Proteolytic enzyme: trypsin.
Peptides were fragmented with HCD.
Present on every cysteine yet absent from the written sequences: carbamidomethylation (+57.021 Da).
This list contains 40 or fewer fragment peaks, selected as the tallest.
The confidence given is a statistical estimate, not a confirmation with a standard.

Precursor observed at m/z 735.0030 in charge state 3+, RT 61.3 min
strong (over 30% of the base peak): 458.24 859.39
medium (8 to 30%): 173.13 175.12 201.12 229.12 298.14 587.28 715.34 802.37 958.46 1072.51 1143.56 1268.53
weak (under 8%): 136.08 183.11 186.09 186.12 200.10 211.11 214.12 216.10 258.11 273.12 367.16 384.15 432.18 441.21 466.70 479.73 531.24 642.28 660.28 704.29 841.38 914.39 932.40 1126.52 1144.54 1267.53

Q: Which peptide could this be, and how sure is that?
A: EVSSQESNAQANVGSQEPADR (confident)

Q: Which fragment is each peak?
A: 175.12 y1; 458.24 y4; 587.28 y5; 715.34 y6; 802.37 y7; 859.39 y8; 958.46 y9; 479.73 y9++; 1072.51 y10; 229.12 b2; 531.24 b5; 660.28 b6; 932.40 b9; 273.12 y2-NH3; 441.21 y4-NH3; 841.38 y8-H2O; 1126.52 y11-NH3; 211.11 b2-H2O; 298.14 b3-H2O; 642.28 b6-H2O; 914.39 b9-H2O; 201.12 a2; 186.09 int(NA); 186.12 int(NV-CO); 200.10 int(AQ); 214.12 int(NV); 216.10 int(SQ); 258.11 int(QE); 432.18 int(SSQE)

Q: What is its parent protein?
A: Cyclic nucleotide-gated channel alpha-3 (CNGA3, Q16281), residues 109 to 129.

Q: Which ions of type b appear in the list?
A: b2, b5, b6 and b9.

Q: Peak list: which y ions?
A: y1, y4, y5, y6, y7, y8, y9 and y10.